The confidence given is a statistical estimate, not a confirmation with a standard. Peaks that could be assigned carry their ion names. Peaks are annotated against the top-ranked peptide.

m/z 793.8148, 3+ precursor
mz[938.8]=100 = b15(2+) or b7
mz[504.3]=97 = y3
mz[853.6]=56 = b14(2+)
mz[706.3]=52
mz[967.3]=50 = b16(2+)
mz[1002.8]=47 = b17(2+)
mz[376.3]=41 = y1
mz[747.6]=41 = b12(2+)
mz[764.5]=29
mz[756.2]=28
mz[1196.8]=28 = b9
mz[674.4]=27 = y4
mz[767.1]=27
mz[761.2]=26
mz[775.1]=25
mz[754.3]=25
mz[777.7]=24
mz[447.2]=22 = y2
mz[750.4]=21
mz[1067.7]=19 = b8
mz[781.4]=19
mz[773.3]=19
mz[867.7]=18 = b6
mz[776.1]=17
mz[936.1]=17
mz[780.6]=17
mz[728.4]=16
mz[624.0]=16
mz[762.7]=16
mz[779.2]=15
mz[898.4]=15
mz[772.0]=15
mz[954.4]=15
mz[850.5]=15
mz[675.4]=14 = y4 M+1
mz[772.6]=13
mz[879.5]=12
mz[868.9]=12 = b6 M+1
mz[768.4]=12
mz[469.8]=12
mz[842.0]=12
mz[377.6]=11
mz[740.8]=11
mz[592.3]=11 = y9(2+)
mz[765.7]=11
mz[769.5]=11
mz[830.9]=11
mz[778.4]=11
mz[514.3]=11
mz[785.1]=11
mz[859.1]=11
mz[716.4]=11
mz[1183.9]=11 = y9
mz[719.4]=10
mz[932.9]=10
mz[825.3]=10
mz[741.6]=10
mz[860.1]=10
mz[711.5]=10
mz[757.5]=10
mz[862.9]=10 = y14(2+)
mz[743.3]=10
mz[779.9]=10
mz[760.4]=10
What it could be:
1. [TMT6plex]-VVVQVLAEEPEAVLK[Acetyl]GAK[TMT6plex]: 99%
Theoretical neutral mass: 2378.4190 Da
Mass error: +1.5 ppm
Intensity explained: 45%
Cleavages seen: 9 of 17
From protein: Fatty acid synthase (FASN, P49327)
Location: 1852-1869
Measured neutral mass: 2378.423 Da

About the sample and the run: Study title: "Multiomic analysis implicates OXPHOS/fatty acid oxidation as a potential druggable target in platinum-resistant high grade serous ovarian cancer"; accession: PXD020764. This sample is of Homo sapiens origin. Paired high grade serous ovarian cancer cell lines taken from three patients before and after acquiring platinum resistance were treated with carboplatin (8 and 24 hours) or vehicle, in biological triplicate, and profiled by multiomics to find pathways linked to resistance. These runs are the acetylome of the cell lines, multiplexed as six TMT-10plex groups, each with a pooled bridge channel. Experimental condition: material: cells; health: high grade serous ovarian cancer; extract: acetyl-lysine peptide enrichment (acetylome); multiplexed conditions: cell line pairs (platinum-sensitive and resistant), carboplatin 8 h, 24 h or vehicle, plus bridge channel. Peptides were produced with trypsin as the protease. Note that the data were acquired on Orbitrap Fusion with CID fragmentation. Fragment masses are of low resolution, good to about 0.5 m/z.